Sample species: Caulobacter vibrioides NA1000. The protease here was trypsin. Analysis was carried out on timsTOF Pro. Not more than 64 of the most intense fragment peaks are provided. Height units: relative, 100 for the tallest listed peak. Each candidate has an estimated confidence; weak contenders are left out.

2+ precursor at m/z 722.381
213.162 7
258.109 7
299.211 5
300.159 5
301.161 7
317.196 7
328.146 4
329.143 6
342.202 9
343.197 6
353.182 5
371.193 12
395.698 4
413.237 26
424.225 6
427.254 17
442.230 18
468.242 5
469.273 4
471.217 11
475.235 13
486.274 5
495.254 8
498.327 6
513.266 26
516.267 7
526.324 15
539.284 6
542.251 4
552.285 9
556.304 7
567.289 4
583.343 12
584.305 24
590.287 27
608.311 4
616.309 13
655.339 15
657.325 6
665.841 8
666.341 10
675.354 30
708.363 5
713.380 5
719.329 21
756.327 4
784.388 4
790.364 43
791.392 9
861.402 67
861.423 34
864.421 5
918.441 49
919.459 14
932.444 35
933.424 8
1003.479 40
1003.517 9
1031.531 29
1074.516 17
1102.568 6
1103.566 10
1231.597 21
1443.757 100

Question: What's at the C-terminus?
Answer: It is arginine (R).

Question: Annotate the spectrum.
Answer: {"y3+": 475.235, "y5+": 675.354, "y6++": 395.698, "y7+": 861.423, "y8+": 918.441, "y9+": 1031.531, "y9++": 516.267, "y10+": 1102.568, "y11+": 1231.597, "y11++": 616.309, "y12++": 665.841, "b2+": 213.162, "b3+": 342.202, "b4+": 413.237, "b5+": 526.324, "b6+": 583.343, "y12-NH3++": 657.325, "a5+": 498.327, "p-H2O++": 713.380, "p+": 1443.757, "y12++ M+1": 666.341}

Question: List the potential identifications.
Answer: LVEALGADSLYHR
Certainty: secure, 99%
Another precursor seems to contribute: AADLAAAAAEASDAAR, 2+, precursor 722.85. Ions: b3+ 258.109, y3+ 317.196, b4+ 371.193, b5+ 442.230, b6+ 513.266, b7+ 584.305, y6+ 590.287, b8+ 655.339, y7+ 719.329, y8+ 790.364, y9+ 861.402, y10+ 932.444, y11+ 1003.479, y12+ 1074.516